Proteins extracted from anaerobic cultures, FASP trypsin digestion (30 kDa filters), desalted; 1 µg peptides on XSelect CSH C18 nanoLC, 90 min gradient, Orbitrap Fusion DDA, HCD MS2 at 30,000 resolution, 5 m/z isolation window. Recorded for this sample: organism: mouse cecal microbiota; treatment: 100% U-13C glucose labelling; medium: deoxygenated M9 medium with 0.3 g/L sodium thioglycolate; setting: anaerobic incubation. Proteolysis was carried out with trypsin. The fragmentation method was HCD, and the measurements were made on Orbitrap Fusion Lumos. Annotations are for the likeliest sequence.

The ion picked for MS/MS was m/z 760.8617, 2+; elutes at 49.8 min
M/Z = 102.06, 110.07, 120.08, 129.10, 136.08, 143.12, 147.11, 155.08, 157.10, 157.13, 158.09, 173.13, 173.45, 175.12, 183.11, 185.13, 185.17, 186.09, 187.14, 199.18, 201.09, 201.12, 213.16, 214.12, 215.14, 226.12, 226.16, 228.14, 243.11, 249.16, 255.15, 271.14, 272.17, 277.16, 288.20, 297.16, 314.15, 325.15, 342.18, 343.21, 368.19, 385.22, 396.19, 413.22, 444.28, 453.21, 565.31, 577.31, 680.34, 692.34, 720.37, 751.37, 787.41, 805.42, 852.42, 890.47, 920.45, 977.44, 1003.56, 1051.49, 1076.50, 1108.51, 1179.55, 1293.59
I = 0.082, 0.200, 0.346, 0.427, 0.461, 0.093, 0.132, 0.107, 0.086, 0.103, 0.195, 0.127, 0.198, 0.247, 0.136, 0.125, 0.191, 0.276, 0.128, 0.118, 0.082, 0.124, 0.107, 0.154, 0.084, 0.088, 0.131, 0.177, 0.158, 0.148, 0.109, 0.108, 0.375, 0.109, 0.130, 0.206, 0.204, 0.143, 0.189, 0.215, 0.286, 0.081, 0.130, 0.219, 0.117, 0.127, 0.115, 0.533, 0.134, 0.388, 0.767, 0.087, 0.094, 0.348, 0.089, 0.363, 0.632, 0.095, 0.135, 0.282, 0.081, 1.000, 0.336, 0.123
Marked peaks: F immonium at 120.08, GV-CO internal at 129.10, GV internal at 157.10, y(1)-NH3 at 158.09, y(1) at 175.12, NA internal at 186.09, VN internal at 214.12, b(3) at 228.14, NAG internal at 243.11, y(2)-NH3 at 255.15, GVN internal at 271.14, y(2) at 272.17, b(4)-NH3 at 325.15, b(4) at 342.18, y(3) at 343.21, a(5) at 385.22, b(5)-NH3 at 396.19, b(5) at 413.22, b(6)-NH3 at 453.21, y(5) at 577.31, y(6) at 692.34, y(7)-H2O at 787.41, y(7) at 805.42, y(8) at 920.45, y(9) at 1051.49, y(10) at 1108.51, y(11) at 1179.55, y(12) at 1293.59
Ranked matches:
* AGVNAGMDIDSFAPR 0.99
Elemental formula: C64H101N19O22S; Calculated mass: 1519.7089 Da; Mass error: -0.1 ppm; Explained intensity: 56%; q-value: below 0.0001; Precursor neutral mass: 1519.709 Da